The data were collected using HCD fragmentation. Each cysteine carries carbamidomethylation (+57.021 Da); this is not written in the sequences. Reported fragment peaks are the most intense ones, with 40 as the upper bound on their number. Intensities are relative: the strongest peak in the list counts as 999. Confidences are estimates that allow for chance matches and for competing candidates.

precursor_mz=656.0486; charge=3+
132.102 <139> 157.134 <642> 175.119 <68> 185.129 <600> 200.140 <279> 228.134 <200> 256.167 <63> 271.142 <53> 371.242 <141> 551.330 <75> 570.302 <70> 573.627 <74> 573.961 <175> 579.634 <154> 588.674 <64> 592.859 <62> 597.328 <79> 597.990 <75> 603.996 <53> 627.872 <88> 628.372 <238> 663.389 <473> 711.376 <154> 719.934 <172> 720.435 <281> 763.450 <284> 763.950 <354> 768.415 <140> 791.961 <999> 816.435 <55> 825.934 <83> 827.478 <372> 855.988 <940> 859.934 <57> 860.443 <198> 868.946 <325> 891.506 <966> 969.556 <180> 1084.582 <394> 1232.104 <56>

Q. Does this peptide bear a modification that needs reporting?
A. No.

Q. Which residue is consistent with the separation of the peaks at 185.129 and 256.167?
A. That is a gap of 71.038, so it matches alanine (A) (residue mass 71.037).

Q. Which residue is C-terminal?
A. It is arginine (R).

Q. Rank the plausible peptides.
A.
#1 ALAGAGSLAAGFLLRPEPVR [99%]

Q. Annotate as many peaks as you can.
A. 157.13: a2, 175.12: y1, 185.13: b2, 256.17: b3, 371.24: y3, 627.87: y11^2, 663.39: y12^2, 719.93: y13^2, 720.44: y13^2 isotope, 763.45: y14^2, 763.95: y14^2 isotope, 791.96: y15^2, 827.48: y16^2, 855.99: y17^2, 891.51: y18^2